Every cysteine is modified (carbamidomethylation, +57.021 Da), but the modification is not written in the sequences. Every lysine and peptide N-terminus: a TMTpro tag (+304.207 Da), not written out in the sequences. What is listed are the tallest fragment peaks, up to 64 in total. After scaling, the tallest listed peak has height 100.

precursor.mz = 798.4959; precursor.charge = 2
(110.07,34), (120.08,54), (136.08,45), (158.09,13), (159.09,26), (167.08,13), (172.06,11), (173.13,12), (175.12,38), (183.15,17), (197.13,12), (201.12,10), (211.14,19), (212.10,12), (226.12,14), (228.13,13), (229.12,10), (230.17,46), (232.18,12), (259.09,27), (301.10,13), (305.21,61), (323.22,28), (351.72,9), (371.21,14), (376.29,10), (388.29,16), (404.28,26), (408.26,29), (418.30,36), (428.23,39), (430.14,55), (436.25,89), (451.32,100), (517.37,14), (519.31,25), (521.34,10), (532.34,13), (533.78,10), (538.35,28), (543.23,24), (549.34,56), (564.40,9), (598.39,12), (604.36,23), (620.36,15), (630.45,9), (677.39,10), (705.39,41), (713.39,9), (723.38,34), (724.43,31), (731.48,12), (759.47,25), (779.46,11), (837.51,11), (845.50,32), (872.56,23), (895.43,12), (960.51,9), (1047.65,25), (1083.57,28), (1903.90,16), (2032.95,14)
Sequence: MLPLIWSK
Confidence: firm
Next best: none
Mods: only the fixed ones
Chemical formula: C64[13C]14H128N12[15N]4O16S
Error: +0.4 ppm
Matched intensity: 34%
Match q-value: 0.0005
From protein: Condensin complex subunit 1 (Ncapd2, Q8K2Z4)
Location: 668-675
Organism: Mus musculus
Measured neutral mass: 1594.977 Da
Order not fixed by the main ion series: P3-L4
Labelled peaks: 159.09 (imm(W)), 305.21 (tag ion), 408.26 (a1), 436.25 (b1), 451.32 (y1), 521.34 (a2), 538.35 (y2), 549.34 (b2), 724.43 (y3), 731.48 (a4), 759.47 (b4), 837.51 (y4), 872.56 (b5), 1047.65 (y6)

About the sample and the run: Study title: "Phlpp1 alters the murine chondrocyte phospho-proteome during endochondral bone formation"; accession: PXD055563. The sample was prepared from Mus musculus. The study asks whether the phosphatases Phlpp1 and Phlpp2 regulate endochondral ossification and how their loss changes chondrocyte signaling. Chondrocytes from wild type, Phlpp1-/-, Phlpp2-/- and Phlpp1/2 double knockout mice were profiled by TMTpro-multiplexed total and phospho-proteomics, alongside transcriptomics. Recorded for this sample: material: chondrocytes; extract: total protein (unenriched); fraction: 09. The proteins had been digested by trypsin. Which instrument? Orbitrap Fusion Lumos.